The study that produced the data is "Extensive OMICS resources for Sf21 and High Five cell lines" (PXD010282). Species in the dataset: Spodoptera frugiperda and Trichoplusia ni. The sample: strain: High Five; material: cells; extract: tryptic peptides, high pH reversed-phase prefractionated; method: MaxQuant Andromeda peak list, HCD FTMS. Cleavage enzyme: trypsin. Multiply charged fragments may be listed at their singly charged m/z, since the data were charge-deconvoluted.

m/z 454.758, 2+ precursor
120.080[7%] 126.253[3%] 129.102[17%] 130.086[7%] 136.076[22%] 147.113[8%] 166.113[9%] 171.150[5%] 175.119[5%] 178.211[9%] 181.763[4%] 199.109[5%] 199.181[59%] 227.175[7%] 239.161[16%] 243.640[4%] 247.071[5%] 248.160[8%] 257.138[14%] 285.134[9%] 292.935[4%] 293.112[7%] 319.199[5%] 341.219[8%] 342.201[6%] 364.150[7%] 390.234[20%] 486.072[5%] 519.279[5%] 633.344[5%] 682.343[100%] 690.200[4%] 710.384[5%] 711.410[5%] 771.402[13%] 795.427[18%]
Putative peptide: IIYEAATK
Probability: 0.99
Modifications: none | Explained intensity: 66% | Backbone bonds with an ion: 7 of 7 | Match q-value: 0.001 | Organism: Trichoplusia ni | Measured neutral mass: 907.501 Da | Order not fixed by the main ion series: none
Annotated peaks:
  682.34 y6
  199.18 a2
  136.08 immonium Y
  390.23 b3
  795.43 y7
  129.10 y1-H2O
  248.16 y2
  147.11 y1
  293.11 int(YE)
  227.18 b2
  130.09 y1-NH3
  364.15 int(YEA)
  519.28 b4
  319.20 y3